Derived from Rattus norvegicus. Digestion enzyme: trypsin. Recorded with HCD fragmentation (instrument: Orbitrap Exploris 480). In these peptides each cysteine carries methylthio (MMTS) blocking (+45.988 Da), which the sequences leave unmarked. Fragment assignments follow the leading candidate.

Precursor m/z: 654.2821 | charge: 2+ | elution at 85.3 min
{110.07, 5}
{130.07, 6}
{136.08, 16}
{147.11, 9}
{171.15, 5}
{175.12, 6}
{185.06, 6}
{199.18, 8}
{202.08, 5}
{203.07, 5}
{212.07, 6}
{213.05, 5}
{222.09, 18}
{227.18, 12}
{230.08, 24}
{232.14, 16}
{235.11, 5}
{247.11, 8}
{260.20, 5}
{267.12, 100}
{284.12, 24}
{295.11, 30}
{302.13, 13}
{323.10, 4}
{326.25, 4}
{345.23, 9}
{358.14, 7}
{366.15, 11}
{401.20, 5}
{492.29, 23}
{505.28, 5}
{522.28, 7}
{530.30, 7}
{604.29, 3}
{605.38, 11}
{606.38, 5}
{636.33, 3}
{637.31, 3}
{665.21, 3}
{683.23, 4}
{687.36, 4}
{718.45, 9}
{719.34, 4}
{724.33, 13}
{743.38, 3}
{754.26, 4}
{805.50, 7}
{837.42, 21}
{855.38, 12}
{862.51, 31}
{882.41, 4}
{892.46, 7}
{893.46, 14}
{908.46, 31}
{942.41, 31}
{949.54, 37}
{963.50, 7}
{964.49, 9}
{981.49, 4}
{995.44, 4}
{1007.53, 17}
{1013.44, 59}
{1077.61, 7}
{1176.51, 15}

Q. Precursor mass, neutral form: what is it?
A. 1306.550 Da, calculated as (m/z − 1.00728) × 2.

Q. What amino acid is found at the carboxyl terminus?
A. Lysine, K.

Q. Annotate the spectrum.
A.
- y1+ +K, 147.11
- y2+ +I, 260.20
- y4+ +CL, 522.28
- y5+ +D, 637.31
- y6+ +S, 724.33
- y7+ +M, 855.38
- y8+ +S, 942.41
- y9+ +A, 1013.44
- y10+ +Y, 1176.51
- b2+ +MY, 295.11
- b3+ +A, 366.15
- y9-H2O+, 995.44
- a2+, 267.12
- imm. Y, 136.08

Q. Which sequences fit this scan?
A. MYASMSDCLIK - 0.99
Probable co-eluting peptide: DNQSGSLLFIGR, 2+, precursor 653.84. Ions: y1+ 175.12, b2+ 230.08, y2+ 232.14, y3+ 345.23, b3+ 358.14, y4+ 492.29, y7+ 805.50, y8+ 862.51, y9+ 949.54, y10+ 1077.61